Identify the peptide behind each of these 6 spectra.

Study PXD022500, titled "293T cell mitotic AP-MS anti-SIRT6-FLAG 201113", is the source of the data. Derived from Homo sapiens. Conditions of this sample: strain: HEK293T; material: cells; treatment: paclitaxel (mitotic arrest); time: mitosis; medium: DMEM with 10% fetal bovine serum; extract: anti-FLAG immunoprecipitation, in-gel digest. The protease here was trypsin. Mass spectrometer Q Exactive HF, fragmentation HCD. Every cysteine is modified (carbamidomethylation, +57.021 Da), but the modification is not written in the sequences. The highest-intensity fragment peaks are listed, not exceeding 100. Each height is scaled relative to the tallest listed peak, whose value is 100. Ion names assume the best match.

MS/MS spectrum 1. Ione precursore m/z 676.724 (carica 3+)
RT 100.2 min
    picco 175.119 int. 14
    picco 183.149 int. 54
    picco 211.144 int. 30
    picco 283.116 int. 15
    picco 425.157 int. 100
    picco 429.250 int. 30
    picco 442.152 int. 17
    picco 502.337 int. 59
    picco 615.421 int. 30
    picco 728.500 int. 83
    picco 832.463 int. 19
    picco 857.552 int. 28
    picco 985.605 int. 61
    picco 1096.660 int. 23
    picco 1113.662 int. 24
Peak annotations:
175.119	y1
183.149	int(LP-28)
211.144	int(LP)
429.250	int(PIFA)
502.337	y4
615.421	y5
728.500	y6
857.552	y7
985.605	y8
1113.662	y9
ID: [Gln->pyro-Glu]-QYLPIFAVQQELLTIIR - 0.90
Elemental formula: C97H154N22O25
Explained intensity: 70%
Backbone bonds with an ion: 7 of 16
Source protein: Pre-mRNA-splicing factor ATP-dependent RNA helicase PRP16 (DHX38, Q92620)
Position in protein: 530-546
Observed mass: 2027.150 Da

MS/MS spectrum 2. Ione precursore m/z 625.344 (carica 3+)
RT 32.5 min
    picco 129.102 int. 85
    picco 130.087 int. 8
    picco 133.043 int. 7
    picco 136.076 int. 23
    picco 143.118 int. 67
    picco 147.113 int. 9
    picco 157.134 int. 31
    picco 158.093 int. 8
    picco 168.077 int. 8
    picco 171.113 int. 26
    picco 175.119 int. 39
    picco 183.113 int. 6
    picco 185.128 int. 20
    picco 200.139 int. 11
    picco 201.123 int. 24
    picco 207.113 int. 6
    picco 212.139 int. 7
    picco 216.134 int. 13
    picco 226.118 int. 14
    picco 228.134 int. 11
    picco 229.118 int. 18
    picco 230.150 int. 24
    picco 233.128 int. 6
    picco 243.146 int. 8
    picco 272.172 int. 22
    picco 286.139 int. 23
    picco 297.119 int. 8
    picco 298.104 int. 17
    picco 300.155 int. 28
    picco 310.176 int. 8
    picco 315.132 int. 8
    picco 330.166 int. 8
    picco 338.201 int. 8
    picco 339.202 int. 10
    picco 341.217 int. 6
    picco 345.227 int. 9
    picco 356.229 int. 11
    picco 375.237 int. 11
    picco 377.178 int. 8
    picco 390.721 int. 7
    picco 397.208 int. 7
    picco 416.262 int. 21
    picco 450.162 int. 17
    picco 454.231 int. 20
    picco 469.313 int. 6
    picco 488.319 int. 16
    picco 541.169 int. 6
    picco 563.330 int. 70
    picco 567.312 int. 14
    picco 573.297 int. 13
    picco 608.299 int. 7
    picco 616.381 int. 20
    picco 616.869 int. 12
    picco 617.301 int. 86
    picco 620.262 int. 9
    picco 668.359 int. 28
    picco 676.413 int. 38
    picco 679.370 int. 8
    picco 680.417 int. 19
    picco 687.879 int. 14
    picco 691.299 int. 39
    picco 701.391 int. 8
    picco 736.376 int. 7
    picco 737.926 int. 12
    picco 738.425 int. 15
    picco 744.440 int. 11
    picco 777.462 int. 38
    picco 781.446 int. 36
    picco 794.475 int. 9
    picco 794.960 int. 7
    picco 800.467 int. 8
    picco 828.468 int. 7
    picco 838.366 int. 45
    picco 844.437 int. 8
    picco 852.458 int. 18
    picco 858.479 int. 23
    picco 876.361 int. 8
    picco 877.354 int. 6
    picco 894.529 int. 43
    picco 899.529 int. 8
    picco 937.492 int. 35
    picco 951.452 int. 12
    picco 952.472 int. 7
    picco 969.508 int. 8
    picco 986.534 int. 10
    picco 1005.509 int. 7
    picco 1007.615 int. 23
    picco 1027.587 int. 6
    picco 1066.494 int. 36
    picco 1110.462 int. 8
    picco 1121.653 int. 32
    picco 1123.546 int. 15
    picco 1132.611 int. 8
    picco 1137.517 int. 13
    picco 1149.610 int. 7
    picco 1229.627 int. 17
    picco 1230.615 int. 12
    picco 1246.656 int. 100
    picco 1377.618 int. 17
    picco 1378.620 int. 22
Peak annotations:
136.076	imm(Y)
143.118	a2
158.093	y1-17
171.113	b2
175.119	y1
286.139	b3
330.166	int(DLT)
375.237	y3
488.319	y4
616.381	y5
679.370	y11-17^2
687.879	y11^2
744.440	y6
852.458	y14^2
858.479	y7
969.508	y8-17
986.534	y8
1149.610	y9
1229.627	y10-17
1246.656	y10
ID: AVDLTKPYQNQQLSIR - 0.99
Elemental formula: C82H136N24O26
Explained intensity: 25%
Backbone bonds with an ion: 12 of 15
Source protein: Serine-rich coiled-coil domain-containing protein 2 (CCSER2, Q9H7U1)
Position in protein: 247-262
Observed mass: 1873.010 Da

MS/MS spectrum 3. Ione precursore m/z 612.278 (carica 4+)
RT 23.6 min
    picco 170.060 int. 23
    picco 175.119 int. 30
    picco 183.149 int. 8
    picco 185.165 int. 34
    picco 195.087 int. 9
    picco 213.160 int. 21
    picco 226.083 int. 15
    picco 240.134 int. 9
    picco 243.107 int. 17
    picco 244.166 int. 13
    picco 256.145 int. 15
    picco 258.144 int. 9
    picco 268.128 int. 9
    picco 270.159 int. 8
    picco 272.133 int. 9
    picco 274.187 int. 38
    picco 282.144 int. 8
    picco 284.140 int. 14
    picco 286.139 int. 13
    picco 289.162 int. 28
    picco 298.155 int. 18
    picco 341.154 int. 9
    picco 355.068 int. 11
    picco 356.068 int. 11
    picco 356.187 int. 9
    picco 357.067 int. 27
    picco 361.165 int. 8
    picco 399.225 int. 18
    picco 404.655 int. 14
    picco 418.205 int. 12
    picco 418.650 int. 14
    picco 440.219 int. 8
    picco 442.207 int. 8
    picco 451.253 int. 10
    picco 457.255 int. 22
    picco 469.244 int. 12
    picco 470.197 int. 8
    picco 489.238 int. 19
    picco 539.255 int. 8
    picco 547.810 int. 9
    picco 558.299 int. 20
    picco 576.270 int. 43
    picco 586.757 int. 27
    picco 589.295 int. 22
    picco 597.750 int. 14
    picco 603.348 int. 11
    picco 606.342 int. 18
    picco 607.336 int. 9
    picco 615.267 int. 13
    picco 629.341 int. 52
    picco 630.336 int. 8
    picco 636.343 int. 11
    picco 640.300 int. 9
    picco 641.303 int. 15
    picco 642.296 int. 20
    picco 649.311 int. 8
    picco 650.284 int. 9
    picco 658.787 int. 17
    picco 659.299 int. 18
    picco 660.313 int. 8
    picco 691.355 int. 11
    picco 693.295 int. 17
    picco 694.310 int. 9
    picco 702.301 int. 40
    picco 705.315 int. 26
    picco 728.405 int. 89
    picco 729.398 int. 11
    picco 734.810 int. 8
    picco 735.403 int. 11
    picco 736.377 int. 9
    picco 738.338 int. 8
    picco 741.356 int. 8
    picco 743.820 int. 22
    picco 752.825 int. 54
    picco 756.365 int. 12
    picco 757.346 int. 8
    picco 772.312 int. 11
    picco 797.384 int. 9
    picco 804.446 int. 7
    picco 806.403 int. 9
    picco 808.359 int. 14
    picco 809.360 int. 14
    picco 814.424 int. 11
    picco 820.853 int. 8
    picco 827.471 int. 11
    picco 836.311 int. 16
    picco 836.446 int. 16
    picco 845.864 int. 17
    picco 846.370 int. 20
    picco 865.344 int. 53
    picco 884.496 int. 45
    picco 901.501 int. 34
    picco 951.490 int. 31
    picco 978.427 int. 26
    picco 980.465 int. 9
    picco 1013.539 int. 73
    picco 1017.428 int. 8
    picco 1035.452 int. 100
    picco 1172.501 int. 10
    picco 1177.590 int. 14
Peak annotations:
175.119	y1
272.133	y2-17
289.162	y2
298.155	b2-17
418.205	y3
489.238	y4
576.270	y5
586.757	y10^2
615.267	y11^2
641.303	b5-18
642.296	b5-17
658.787	y12^2
693.295	y13-18^2
702.301	y13^2
705.315	y6
743.820	y14-18^2
752.825	y14^2
756.365	b6
845.864	y15^2
846.370	y15^2 iso1
865.344	y7
978.427	y8
1017.428	y9-18
1035.452	y9
1172.501	y10
ID: WKENTPWTSSGHGLCESAENR - 0.99
Elemental formula: C103H152N32O36S
Explained intensity: 36%
Backbone bonds with an ion: 15 of 20
Source protein: G patch domain-containing protein 2-like (GPATCH2L, Q9NWQ4)
Position in protein: 171-191
Observed mass: 2445.083 Da

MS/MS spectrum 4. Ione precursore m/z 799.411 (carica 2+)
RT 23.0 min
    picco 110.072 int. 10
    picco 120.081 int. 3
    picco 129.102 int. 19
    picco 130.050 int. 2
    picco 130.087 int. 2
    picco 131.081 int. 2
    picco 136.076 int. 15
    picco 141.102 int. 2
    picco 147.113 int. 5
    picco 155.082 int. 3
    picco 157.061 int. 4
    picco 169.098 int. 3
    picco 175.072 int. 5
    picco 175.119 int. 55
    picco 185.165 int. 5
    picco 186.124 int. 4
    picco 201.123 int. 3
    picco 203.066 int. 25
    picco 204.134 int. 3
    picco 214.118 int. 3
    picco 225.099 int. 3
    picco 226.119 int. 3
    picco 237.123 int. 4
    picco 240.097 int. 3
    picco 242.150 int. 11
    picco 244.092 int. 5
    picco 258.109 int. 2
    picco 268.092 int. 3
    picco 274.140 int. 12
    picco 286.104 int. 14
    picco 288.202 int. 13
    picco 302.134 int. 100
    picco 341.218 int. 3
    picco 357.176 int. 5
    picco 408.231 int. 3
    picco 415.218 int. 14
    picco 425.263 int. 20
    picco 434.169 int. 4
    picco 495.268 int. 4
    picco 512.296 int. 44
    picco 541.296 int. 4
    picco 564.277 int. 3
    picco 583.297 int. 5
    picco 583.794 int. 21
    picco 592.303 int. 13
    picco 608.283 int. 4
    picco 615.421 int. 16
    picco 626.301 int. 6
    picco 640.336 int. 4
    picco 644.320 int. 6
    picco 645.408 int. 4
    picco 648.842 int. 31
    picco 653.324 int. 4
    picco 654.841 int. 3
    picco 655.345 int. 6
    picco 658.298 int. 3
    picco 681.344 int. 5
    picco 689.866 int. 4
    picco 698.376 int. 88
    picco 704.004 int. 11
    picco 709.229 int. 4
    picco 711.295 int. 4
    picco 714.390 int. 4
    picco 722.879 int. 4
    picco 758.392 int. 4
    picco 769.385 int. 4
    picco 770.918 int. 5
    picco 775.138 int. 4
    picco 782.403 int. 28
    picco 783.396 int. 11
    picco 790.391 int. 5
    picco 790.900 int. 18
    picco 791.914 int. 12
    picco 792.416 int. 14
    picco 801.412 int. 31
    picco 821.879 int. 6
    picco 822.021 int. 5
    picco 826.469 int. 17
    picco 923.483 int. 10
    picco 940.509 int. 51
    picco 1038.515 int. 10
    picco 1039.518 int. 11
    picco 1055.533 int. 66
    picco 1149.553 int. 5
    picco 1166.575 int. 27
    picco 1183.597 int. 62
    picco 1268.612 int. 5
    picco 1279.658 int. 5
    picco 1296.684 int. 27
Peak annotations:
110.072	imm(H)
175.072	a2
175.119	y1
203.066	b2
225.099	int(SH)
242.150	int(LQ)
244.092	int(QD)
274.140	a3
288.202	y2
302.134	b3
341.218	int(VLQ)
357.176	int(LQD)
408.231	y3-17
415.218	b4
425.263	y3
495.268	y4-17
512.296	y4
583.297	y9-18^2
583.794	y9-17^2
592.303	y9^2
640.336	y10-17^2
648.842	y10^2
658.298	b6
681.344	y5-17
689.866	y11-17^2
698.376	y5
790.900	precursor-17^2
826.469	y6
923.483	y7-17
940.509	y7
1038.515	y8-17
1039.518	y8-17 iso1
1055.533	y8
1166.575	y9-17
1183.597	y9
1279.658	y10-17
1296.684	y10
ID: SDVLQDNKWSHLR - 0.99
Elemental formula: C69H108N22O22
Explained intensity: 71%
Backbone bonds with an ion: 11 of 12
Source protein: Mediator of RNA polymerase II transcription subunit 17 (MED17, Q9NVC6)
Position in protein: 607-619
Observed mass: 1596.807 Da

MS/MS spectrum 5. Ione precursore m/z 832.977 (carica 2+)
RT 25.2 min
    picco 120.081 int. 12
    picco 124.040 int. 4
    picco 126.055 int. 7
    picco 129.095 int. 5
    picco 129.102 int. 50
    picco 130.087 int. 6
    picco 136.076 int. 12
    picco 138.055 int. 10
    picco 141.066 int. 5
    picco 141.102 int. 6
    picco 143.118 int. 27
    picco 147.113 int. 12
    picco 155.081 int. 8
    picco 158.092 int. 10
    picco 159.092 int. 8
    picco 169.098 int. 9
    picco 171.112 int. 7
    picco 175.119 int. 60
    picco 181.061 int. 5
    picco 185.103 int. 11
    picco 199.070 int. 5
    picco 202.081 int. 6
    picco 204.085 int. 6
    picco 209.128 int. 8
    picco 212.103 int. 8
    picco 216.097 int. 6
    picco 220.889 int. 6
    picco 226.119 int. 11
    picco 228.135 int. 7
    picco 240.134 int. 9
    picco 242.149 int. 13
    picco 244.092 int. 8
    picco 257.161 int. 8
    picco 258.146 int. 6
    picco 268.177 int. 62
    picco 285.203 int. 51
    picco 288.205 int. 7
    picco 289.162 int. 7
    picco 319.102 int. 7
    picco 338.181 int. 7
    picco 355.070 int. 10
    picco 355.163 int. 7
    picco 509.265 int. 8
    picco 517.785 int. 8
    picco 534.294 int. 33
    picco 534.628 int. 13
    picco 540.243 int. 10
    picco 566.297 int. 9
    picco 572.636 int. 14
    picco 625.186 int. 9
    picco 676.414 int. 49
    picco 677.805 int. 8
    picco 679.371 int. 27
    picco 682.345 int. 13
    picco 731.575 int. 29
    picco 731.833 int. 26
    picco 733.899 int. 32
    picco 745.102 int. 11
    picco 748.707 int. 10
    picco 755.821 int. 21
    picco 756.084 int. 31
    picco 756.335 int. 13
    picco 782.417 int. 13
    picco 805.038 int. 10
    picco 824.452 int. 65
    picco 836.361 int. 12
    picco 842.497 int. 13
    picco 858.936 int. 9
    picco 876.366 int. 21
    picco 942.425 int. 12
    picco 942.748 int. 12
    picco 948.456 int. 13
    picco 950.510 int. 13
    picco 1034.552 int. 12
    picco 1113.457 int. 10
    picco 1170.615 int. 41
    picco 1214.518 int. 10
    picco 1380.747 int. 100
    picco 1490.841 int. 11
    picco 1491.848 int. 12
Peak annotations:
120.081	imm(F)
158.092	y1-17
175.119	y1
257.161	y2-17
268.177	b2-17
285.203	b2
509.265	b9-17^2
517.785	b9^2
566.297	b10^2
824.452	precursor-17^2
842.497	y7
1034.552	b9
1170.615	y10
1380.747	y12
1490.841	b13
1491.848	b13 iso1
ID: KRPLPACPNPLFVR - 0.90
Elemental formula: C76H125N23O17S
Explained intensity: 37%
Backbone bonds with an ion: 6 of 13
Source protein: Structure-specific endonuclease subunit MUS81 (MUS81, Q96NY9)
Position in protein: 10-23
Observed mass: 1663.939 Da

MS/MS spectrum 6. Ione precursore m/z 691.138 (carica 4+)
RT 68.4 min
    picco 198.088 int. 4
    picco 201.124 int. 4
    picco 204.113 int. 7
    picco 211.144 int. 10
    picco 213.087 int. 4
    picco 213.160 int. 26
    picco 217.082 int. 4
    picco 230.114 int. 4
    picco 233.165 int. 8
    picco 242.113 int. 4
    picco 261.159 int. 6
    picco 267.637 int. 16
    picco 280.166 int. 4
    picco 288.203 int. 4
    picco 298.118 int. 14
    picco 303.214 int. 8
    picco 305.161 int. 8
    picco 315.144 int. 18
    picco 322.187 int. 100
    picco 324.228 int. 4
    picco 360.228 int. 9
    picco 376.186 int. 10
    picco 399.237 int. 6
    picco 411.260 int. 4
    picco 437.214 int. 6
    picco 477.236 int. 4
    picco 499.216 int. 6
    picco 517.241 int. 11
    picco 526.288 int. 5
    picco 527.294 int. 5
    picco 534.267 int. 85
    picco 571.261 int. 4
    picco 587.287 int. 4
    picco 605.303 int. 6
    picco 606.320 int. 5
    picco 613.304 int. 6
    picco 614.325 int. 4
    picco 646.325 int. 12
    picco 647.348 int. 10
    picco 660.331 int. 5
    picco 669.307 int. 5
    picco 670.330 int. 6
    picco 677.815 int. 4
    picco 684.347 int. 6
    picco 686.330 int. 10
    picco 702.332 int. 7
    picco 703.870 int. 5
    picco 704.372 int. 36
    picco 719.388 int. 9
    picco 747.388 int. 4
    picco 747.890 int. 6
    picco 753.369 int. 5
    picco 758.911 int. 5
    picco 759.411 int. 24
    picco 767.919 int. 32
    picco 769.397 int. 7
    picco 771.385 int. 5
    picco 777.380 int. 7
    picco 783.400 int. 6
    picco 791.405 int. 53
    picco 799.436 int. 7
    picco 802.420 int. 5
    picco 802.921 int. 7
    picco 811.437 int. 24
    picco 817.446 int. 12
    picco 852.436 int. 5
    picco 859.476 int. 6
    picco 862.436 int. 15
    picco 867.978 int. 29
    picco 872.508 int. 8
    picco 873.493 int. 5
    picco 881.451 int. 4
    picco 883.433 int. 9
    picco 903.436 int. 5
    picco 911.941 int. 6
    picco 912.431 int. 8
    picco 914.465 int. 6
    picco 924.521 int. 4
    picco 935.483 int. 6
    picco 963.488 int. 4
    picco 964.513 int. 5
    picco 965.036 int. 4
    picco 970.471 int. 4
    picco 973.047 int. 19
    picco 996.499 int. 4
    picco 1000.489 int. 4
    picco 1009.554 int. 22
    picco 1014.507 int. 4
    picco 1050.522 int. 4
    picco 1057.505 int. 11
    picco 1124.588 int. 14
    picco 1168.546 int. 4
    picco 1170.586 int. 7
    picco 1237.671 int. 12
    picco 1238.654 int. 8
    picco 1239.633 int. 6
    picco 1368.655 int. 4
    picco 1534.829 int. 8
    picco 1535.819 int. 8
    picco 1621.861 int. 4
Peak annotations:
213.160	b2
303.214	y2
324.228	int(PIL)
360.228	b3
376.186	int(FLD)
411.260	int(PILS)
477.236	int(FLDT)
526.288	int(PSILD)
646.325	y5
719.388	y12^2
758.911	y13-18^2
759.411	y6
767.919	y13^2
799.436	b7-18
802.921	y14-17^2
811.437	y14^2
817.446	b7
867.978	y15^2
924.521	y16^2
973.047	y17^2
1009.554	y8
1124.588	y9
1237.671	y10
1534.829	y13
1535.819	y13 iso1
1621.861	y14
ID: IVFLDTQPILSPSILDHLINNDRK - 0.99
Elemental formula: C125H205N33O37
Explained intensity: 31%
Backbone bonds with an ion: 14 of 23
Source protein: Nonsense-mediated mRNA decay factor SMG9 (SMG9, Q9H0W8)
Position in protein: 265-288
Observed mass: 2760.523 Da